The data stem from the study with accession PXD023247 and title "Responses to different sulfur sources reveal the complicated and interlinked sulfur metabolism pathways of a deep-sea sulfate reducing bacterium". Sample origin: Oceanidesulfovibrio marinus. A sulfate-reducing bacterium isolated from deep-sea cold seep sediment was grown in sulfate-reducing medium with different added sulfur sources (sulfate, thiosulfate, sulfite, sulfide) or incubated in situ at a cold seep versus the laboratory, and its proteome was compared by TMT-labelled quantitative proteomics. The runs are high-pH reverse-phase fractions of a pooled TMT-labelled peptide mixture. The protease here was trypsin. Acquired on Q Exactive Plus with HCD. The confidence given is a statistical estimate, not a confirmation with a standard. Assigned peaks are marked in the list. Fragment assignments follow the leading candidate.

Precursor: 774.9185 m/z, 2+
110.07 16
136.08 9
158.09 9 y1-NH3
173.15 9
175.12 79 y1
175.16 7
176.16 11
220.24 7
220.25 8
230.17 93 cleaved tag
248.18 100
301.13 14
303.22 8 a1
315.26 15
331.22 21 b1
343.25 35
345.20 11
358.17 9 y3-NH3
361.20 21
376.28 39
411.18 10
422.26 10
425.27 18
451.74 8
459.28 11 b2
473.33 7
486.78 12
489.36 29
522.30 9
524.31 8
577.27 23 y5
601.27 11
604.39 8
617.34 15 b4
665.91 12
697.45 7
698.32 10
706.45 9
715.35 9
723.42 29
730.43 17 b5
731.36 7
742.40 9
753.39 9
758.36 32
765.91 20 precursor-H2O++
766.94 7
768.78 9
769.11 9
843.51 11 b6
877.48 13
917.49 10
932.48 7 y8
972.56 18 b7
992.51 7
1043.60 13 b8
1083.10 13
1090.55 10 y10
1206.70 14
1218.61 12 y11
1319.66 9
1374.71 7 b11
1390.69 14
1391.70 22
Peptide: [TMT6plex]-TQSALLEAMAER (0.99)
Formula: C62[13C]4H114N17[15N]O22S | Mass error: +2.8 ppm | Matched intensity: 36% | Backbone bonds with an ion: 8 of 11 | Residues whose order the peaks leave open: S3-A4, M9-E11